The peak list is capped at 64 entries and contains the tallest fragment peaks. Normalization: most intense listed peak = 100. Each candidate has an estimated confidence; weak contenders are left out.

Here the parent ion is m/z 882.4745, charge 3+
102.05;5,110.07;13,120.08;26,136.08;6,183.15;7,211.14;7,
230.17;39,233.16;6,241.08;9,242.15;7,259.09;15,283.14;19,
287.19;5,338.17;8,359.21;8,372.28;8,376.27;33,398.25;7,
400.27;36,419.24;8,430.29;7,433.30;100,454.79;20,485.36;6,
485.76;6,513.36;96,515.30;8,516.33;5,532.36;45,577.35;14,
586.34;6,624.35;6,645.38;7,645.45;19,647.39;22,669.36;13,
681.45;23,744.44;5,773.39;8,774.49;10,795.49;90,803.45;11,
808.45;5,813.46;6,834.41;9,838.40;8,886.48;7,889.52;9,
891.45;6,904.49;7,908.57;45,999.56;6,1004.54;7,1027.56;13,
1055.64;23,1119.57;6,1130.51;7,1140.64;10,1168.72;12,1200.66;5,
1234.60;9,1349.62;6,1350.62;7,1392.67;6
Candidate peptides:
1. (+229.16)-GIIPANLFLQDDDDDELVGK(+229.16): 0.99
Precursor error: +0.6 ppm
Matched intensity: 69%
From protein: Wolframin ER transmembrane glycoprotein (WFS1, A0ABI7Y786)
Location: 257-276
Species: Felis catus
Precursor neutral mass: 2644.402 Da
Order taken from the database: P4-A5
Peak labels: 376.27 is y1 | 433.30 is y2 | 532.36 is y3 | 645.45 is y4 | 774.49 is y5 | 889.52 is y6 | 1004.54 is y7 | 1119.57 is y8 | 1234.60 is y9 | 1349.62 is y10 | 287.19 is b1 | 400.27 is b2 | 513.36 is b3 | 681.45 is b5 | 795.49 is b6 | 908.57 is b7 | 1055.64 is b8 | 1168.72 is b9 | 372.28 is a2 | 485.36 is a3 | 183.15 is int. IP-CO | 211.14 is int. IP | 242.15 is int. LQ | 283.14 is int. PAN | 102.05 is immonium E | 120.08 is immonium F | 230.17 is tag ion | 1350.62 is y10 isotope

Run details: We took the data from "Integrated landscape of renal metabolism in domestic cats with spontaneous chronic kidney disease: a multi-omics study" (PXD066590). The sample material stems from Felis catus. The sample: material: kidney cortex. Proteins were cut into peptides with trypsin. The measurements were made on Orbitrap Fusion Lumos.